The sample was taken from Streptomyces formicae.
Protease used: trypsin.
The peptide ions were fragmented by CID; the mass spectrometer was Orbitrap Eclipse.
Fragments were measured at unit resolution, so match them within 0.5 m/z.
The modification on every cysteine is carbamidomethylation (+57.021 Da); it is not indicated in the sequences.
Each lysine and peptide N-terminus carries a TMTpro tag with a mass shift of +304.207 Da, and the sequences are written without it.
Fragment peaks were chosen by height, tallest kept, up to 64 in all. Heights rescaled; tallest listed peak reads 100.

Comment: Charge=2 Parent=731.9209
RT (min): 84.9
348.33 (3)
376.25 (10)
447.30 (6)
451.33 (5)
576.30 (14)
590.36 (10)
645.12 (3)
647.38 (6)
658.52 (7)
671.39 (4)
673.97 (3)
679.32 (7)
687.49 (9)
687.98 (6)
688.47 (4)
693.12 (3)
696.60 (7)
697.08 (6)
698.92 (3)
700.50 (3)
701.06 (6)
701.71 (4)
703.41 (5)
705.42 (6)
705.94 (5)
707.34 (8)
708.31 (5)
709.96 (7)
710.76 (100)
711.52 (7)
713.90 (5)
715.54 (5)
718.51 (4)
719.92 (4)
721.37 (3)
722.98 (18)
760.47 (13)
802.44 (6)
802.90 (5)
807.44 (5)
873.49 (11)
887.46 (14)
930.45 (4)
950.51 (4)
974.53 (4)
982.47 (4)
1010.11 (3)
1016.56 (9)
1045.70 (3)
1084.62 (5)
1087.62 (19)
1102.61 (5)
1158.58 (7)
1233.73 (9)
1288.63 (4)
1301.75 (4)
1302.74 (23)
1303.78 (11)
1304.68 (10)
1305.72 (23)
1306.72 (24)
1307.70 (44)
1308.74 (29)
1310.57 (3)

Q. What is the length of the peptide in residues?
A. The peptide is 11 residues long.

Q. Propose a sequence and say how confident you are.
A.
- AAEALLGTAWR (near certain)

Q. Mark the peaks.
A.
y10 1087.62
parent-H2O++ 722.98
y8 887.46
b3 576.30
b5 760.47
b6 873.49
y5 590.36
b1 376.25
y9 1016.56
b2 447.30
b4 647.38
y6 703.41
b9-H2O 1084.62
b9 1102.61
b10 1288.63
b7 930.45
a1 348.33

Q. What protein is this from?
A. VWFA domain-containing protein (KY5_3484, A0A291QA48), residues 375 to 385.

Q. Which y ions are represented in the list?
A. y5, y6, y8, y9 and y10.